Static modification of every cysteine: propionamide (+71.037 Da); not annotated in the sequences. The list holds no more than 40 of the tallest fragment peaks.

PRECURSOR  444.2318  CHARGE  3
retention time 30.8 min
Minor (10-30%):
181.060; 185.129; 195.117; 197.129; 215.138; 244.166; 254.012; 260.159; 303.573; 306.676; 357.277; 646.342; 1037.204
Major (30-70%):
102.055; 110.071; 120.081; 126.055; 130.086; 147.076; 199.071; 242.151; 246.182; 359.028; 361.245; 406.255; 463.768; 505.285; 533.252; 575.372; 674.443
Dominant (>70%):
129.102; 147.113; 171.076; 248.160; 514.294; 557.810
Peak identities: [(147.11, "y1"), (248.16, "y2"), (361.25, "y3"), (575.37, "y5"), (674.44, "y6"), (406.26, "y7++"), (463.77, "y8++"), (514.29, "y9++"), (557.81, "y10++"), (129.10, "y1-H2O"), (130.09, "y1-NH3"), (505.29, "y9-H2O++"), (199.07, "b2-H2O"), (102.06, "a1"), (197.13, "internal-TL-H2O"), (215.14, "internal-TL"), (110.07, "H immonium")]
Best candidate: ESSTDHVTLITK
Confidence: confident
Mods: none; Theoretical neutral mass: 1329.6776 Da; Precursor mass error: -3.0 ppm; Intensity explained: 59%; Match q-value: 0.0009; Source protein: Serum amyloid P-component (APCS, Q3T004); Protein's organism: Bos taurus; Order not shown by the fragments: E1-S2, T8-L9

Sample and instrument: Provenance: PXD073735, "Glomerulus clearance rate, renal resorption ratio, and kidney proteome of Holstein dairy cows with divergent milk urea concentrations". The sample comes from Bos taurus. The peptides result from digestion with trypsin. The measurements were made on Q Exactive HF.